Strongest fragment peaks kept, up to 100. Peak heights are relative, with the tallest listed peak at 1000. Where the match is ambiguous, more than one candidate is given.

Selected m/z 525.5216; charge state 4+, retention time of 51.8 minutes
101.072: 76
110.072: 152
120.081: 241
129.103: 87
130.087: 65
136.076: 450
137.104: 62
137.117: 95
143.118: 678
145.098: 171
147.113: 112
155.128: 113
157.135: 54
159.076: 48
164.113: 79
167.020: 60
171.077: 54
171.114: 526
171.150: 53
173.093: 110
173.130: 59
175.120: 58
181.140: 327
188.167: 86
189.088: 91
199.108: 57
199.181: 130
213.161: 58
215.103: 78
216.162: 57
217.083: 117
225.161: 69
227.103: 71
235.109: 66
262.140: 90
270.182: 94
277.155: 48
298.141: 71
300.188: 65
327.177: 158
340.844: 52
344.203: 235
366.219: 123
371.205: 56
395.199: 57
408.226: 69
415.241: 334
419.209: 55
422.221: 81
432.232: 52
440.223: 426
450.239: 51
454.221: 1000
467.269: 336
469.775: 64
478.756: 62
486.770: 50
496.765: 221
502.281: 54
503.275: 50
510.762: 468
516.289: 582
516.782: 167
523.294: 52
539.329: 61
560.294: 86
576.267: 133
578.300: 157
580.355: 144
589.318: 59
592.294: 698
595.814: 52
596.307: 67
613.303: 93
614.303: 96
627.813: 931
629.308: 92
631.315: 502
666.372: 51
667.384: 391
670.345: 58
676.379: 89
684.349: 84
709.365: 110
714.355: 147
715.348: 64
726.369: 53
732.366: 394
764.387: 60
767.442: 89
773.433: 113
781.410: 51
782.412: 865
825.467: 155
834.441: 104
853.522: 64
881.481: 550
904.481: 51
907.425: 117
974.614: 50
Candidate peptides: {"R(+6.02)HEM(+15.99)PPHIYAITDTAYR(+6.02)": "99%"}
Mods: a heavy SILAC label on R1, oxidation on M4 and a heavy SILAC label on R17
Calculated mass: 2098.0457 Da
Share of listed intensity explained: 46%
Bond coverage: 12 of 16
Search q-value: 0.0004
Protein match: Myosin-9 (MYH9, P35579)
Taxon: Homo sapiens
Peak identities: 110.07: immonium H, 136.08: immonium Y, 145.10: TA-CO internal, 164.11: y(1)-NH3, 173.09: TA internal, 181.14: y(1), 189.09: TD-CO internal, 217.08: TD internal, 235.11: YA internal, 277.16: IY internal, 300.19: b(2), 327.18: y(2)-NH3, 340.84: b(8)+++, 344.20: y(2), 395.20: b(9)+++, 415.24: y(3), 454.22: b(7)++, 510.76: b(8)++, 516.29: y(4), 576.27: b(4), 592.29: b(9)++, 613.30: y(5)-H2O, 627.81: b(10)++, 631.32: y(5), 684.35: b(11)++, 714.36: y(6)-H2O, 726.37: b(12)-NH3++, 732.37: y(6), 907.43: b(7)

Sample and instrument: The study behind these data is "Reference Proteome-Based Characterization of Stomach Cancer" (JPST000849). The sample under study is from Homo sapiens. Recorded for this sample: strain: SNU-16; material: cells; health: stomach cancer; fraction: fraction 6. Proteins were cut into peptides with trypsin. Spectra from Q Exactive, fragmentation method HCD.